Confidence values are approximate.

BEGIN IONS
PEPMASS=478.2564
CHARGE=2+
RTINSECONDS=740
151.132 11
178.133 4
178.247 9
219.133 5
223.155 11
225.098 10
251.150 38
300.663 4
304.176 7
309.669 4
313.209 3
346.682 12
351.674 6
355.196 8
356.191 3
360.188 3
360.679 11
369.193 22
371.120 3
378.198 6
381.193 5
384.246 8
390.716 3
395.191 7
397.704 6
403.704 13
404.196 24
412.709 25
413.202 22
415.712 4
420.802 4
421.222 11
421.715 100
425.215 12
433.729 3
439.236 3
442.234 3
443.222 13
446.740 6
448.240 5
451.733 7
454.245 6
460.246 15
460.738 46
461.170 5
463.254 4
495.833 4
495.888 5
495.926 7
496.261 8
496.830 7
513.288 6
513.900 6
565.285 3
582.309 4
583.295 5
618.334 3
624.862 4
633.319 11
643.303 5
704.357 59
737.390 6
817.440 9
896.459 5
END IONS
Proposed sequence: RRAESHSL (firm, 99%)
Modified residues: none; Monoisotopic mass: 954.4995 Da; Precursor error: -1.3 ppm; Explained intensity: 25%; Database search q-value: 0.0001; Source protein: Genetic suppressor element 1 (GSE1, Q14687); Organism: Homo sapiens; Measured neutral mass: 954.498 Da; Residues the ladder does not order: none
Peak identities: 219.133: y2, 300.663: b5 2+, 313.209: b2, 356.191: y3, 360.188: b6-H2O 2+, 360.679: b6-NH3 2+, 369.193: b6 2+, 384.246: b3, 403.704: b7-H2O 2+, 404.196: b7-NH3 2+, 412.709: b7 2+, 425.215: y4-H2O, 443.222: y4, 496.261: b4-NH3, 513.288: b4, 582.309: b5-H2O, 583.295: b5-NH3, 643.303: y6

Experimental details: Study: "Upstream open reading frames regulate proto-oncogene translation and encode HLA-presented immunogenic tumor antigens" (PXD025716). The sample material stems from Homo sapiens. Sample details: material: CD34-enriched hematopoietic progenitor cells from mobilized blood; clinical group: benign (no hematological malignancy); extract: HLA class I peptides (W6/32 immunoaffinity); method: nano-LC-MS/MS, Orbitrap Fusion Lumos, CID, positive. There was no protease digestion in this experiment. The fragmentation method was CID.